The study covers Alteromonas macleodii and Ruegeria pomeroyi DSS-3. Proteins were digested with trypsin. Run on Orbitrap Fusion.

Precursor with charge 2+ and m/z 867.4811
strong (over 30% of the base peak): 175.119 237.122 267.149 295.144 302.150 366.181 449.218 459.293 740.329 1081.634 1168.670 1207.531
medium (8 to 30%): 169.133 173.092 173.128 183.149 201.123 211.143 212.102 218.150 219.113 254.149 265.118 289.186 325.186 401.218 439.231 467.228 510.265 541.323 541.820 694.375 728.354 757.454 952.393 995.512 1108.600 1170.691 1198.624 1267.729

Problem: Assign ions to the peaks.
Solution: 218.150 is y2+, 289.186 is y3+, 459.293 is y5+, 757.454 is y8+, 1081.634 is y11+, 541.323 is y11++, 1168.670 is y12+, 1267.729 is y13+, 295.144 is b2+, 366.181 is b3+, 467.228 is b4+, 201.123 is y2-NH3+, 449.218 is b4-H2O+, 267.149 is a2+, 439.231 is a4+, 173.092 is int. AT, 212.102 is int. PN, 219.113 is int. FA, 325.186 is int. PNL, 510.265 is int. PNLNA, 541.820 is y11++ isotope

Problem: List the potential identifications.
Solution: FFATVSPNLNAIAVAAK (99%)
Another precursor seems to contribute: GAGLDKGEPVALPLVQSSMYHLPGTPDGSNSYGR, 4+, precursor 868.43. Ions: 175.119 is y1+, 728.354 is b8+, 740.329 is y7+, 995.512 is b11+, 1108.600 is b12+, 1207.531 is y12+